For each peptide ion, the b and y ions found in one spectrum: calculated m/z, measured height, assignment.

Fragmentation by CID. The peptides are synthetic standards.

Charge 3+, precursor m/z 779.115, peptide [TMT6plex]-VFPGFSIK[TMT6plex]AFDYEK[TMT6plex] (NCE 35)
329.24 18 b_1+
376.28 11 y_1+
476.31 22 b_2+
505.32 4 y_2+
630.38 2 b_4+
668.38 85 y_3+
679.89 12 y_7++
703.43 17 b_9++
736.43 5 y_8++
783.41 3 y_4+
834.48 100 b_11++
853.48 3 y_10++
864.48 2 b_6+
881.99 6 y_11++
916.01 5 b_12++
930.48 72 y_5+
977.57 3 b_7+
980.53 16 b_13++
1001.51 9 y_6+
1004.05 49 y_13++
1358.77 2 y_7+
1705.96 2 y_10+

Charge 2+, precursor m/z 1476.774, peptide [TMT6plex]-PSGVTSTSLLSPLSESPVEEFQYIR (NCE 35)
414.26 1 b_2+
451.27 2 y_3+
471.28 12 b_3+
570.34 22 b_4+
579.32 5 y_4+
671.39 16 b_5+
726.39 19 y_5+
758.42 17 b_6+
798.90 1 y_13++
855.44 23 y_6+
859.47 21 b_7+
946.50 47 b_8+
947.48 20 y_16++
984.48 10 y_7+
1059.59 59 b_9+
1083.55 2 y_8+
1172.67 100 b_10+
1180.60 44 y_9+
1192.10 2 y_21++
1241.64 23 y_22++
1259.70 88 b_11+
1267.63 62 y_10+
1270.15 15 y_23++
1313.67 1 y_24++
1356.76 2 b_12+
1396.67 12 y_11+
1483.71 10 y_12+
1556.87 6 b_14+
1596.79 7 y_13+
1685.92 17 b_15+
1693.84 98 y_14+
1772.95 15 b_16+
1780.88 67 y_15+
1893.96 30 y_16+
1969.07 4 b_18+

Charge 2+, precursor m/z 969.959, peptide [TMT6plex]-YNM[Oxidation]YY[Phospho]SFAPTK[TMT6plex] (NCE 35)
376.28 15 y_1+
393.23 10 b_1+
477.32 4 y_2+
507.28 17 b_2+
574.38 100 y_3+
645.41 25 y_4+
654.31 7 b_3+
792.48 8 y_5+
817.38 5 b_4+
879.51 18 y_6+
1060.40 6 b_5+
1122.54 7 y_7+
1147.44 3 b_6+
1285.61 16 y_8+
1294.51 12 b_7+
1365.54 53 b_8+
1432.64 5 y_9+
1546.69 8 y_10+
1563.64 1 b_10+

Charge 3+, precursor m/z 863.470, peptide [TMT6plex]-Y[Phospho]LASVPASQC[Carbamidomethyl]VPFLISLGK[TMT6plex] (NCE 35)
273.69 3 y_3++
376.28 34 y_1+
430.29 3 y_6++
433.30 66 y_2+
473.20 9 b_1+
546.38 15 y_3+
552.35 16 y_8++
586.28 3 b_2+
601.89 8 y_9++
633.41 36 y_4+
657.32 10 b_3+
681.90 11 y_10++
744.35 8 b_4+
745.93 10 y_11++
746.50 21 y_5+
789.45 19 y_12++
824.97 57 y_13++
843.42 100 b_5+
873.49 10 y_14++
923.03 12 y_15++
940.47 3 b_6+
966.54 7 y_16++
1002.06 2 y_17++
1006.65 3 y_7+
1011.51 13 b_7+
1058.61 6 y_18++
1098.54 5 b_8+
1103.70 37 y_8+
1202.77 5 y_9+
1226.60 7 b_9+
1362.80 3 y_10+
1386.63 3 b_10+
1485.70 32 b_11+

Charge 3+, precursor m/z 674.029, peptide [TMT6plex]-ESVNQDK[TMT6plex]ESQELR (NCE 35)
288.20 12 y_2+
359.21 7 b_1+
417.25 2 y_3+
446.24 5 b_2+
545.31 8 b_3+
559.82 100 y_7++
617.34 4 y_8++
630.35 14 b_7++
632.34 17 y_5+
659.36 9 b_4+
681.36 5 y_9++
694.87 24 b_8++
738.39 13 b_9++
761.38 3 y_6+
787.41 5 b_5+
802.42 15 b_10++
831.44 23 y_12++
866.94 64 b_11++
902.44 38 b_6+
923.48 44 b_12++
1118.64 2 y_7+
1233.66 1 y_8+

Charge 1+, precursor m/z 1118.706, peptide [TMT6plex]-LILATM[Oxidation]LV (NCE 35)
343.25 7 b_1+
456.34 24 b_2+
569.42 38 b_3+
640.46 44 b_4+
663.37 1 y_6+
741.51 44 b_5+
776.46 3 y_7+
888.54 52 b_6+
1001.63 100 b_7+

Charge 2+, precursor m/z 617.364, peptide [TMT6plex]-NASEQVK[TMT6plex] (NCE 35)
344.21 46 b_1+
376.28 100 y_1+
415.25 41 b_2+
445.76 7 y_6++
475.34 31 y_2+
502.28 35 b_3+
631.32 38 b_4+
732.45 30 y_4+
759.38 55 b_5+
819.48 65 y_5+
858.45 54 b_6+
890.51 42 y_6+

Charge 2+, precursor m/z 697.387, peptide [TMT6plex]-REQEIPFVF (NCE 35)
265.15 3 y_2+
386.71 16 b_4++
412.22 1 y_3+
443.25 14 b_5++
491.78 17 b_6++
509.28 12 y_4+
515.31 3 b_2+
565.31 100 b_7++
614.85 81 b_8++
622.36 3 y_5+
643.37 2 b_3+
772.42 20 b_4+
885.50 47 b_5+
1129.62 15 b_7+
1228.69 2 b_8+

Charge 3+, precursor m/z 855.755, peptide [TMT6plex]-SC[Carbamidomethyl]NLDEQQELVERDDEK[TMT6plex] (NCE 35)
317.20 2 b_1+
376.28 15 y_1+
446.24 15 y_5++
477.23 4 b_2+
505.32 44 y_2+
510.76 4 y_6++
560.30 4 y_7++
591.28 7 b_3+
616.84 28 y_8++
620.35 41 y_3+
681.36 4 y_9++
704.36 11 b_4+
735.37 15 y_4+
745.39 6 y_10++
809.42 17 y_11++
819.39 96 b_5+
873.94 52 y_12++
891.47 4 y_5+
915.95 28 b_13++
931.45 13 y_13++
948.43 20 b_6+
973.46 31 b_14++
987.99 9 y_14++
1030.97 100 b_15++
1045.02 11 y_15++
1076.49 9 b_7+
1095.49 22 b_16++
1119.58 2 y_7+
1125.03 11 y_16++
1204.55 59 b_8+
1232.67 2 y_8+
1333.59 15 b_9+
1446.67 4 b_10+
1545.74 4 b_11+
1674.78 4 b_12+

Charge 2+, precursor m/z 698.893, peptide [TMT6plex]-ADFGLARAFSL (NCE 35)
219.13 2 y_2+
301.21 7 b_1+
416.23 66 b_2+
480.78 18 b_7++
516.30 5 b_8++
563.30 6 b_3+
589.83 13 b_9++
593.34 3 y_5+
620.32 8 b_4+
633.35 19 b_10++
664.38 5 y_6+
733.41 19 b_5+
777.46 3 y_7+
804.45 10 b_6+
834.48 12 y_8+
981.55 100 y_9+
1096.58 14 y_10+
1178.65 1 b_9+

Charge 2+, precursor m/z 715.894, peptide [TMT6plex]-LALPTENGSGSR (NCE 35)
343.25 28 b_1+
414.29 56 b_2+
463.23 4 y_5+
527.38 61 b_3+
544.77 1 y_11++
577.27 23 y_6+
624.43 2 b_4+
706.31 18 y_7+
725.48 3 b_5+
807.36 4 y_8+
854.52 16 b_6+
904.41 100 y_9+
968.56 4 b_7+
1017.50 22 y_10+
1025.58 4 b_8+
1088.53 39 y_11+
1112.61 4 b_9+
1169.64 2 b_10+
1256.67 6 b_11+

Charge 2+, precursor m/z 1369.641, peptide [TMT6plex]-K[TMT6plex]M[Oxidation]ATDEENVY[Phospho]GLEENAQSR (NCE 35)
461.25 2 y_4+
575.29 15 y_5+
587.43 17 b_1+
704.33 13 y_6+
734.46 5 b_2+
805.50 4 b_3+
833.37 11 y_7+
859.36 3 y_14++
906.55 5 b_4+
946.46 5 y_8+
1002.91 2 y_17++
1003.48 37 y_9+
1021.58 93 b_5+
1076.43 1 y_18++
1139.52 2 b_15++
1150.62 16 b_6+
1175.04 3 b_16++
1239.07 4 b_17++
1246.51 18 y_10+
1279.66 100 b_7+
1282.59 8 b_18++
1345.58 12 y_11+
1393.70 6 b_8+
1459.62 24 y_12+
1492.77 14 b_9+
1588.66 5 y_13+
1717.71 34 y_14+
1735.80 8 b_10+
1792.82 2 b_11+
1832.73 6 y_15+
1905.91 3 b_12+
1933.78 4 y_16+

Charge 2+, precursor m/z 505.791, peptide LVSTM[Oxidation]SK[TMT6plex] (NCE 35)
213.16 11 b_2+
300.19 4 b_3+
356.20 11 y_4++
376.28 18 y_1+
399.72 100 y_5++
401.24 12 b_4+
449.25 10 y_6++
463.31 42 y_2+
548.27 12 b_5+
610.34 22 y_3+
635.31 4 b_6+
711.39 8 y_4+
798.42 37 y_5+